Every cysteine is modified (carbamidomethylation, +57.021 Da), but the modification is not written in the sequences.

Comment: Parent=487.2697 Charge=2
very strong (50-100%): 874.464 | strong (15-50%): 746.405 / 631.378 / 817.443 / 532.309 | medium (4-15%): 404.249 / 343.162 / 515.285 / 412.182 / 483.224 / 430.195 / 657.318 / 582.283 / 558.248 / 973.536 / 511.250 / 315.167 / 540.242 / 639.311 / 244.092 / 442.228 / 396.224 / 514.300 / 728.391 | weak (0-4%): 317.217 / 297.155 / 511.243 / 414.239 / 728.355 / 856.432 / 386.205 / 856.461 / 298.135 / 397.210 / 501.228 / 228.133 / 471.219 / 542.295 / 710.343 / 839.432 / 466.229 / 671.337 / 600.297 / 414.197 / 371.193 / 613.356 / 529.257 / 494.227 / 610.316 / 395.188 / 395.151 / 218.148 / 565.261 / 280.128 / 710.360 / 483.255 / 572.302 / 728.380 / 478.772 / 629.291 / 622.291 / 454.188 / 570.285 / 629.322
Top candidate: VGADVQSVAK
Assignment confidence: 99%
Chemical formula: C41H72N12O15
Monoisotopic mass: 972.5240 Da
Cleavages seen: 8 of 9
Measured neutral mass: 972.525 Da
Residues the ladder does not order: A9-K10
What each peak is: 218.148 is y2; 228.133 is b3; 244.092 is internal GAD; 315.167 is a4; 317.217 is y3; 343.162 is b4; 386.205 is internal QSVA; 404.249 is y4; 414.197 is internal ADVQ; 430.195 is internal DVQS; 442.228 is b5; 514.300 is y5-H2O; 515.285 is y5-NH3; 532.309 is y5; 542.295 is a6; 570.285 is b6; 613.356 is y6-H2O; 629.322 is a7; 631.378 is y6; 639.311 is b7-H2O; 657.318 is b7; 728.391 is y7-H2O; 746.405 is y7; 817.443 is y8; 856.461 is y9-H2O; 874.464 is y9

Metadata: The sample was sourced from Caulobacter vibrioides NA1000. Conditions of this sample: strain: NA1000; material: whole cells. Protein digestion was performed with trypsin. Note that the instrument was timsTOF Pro.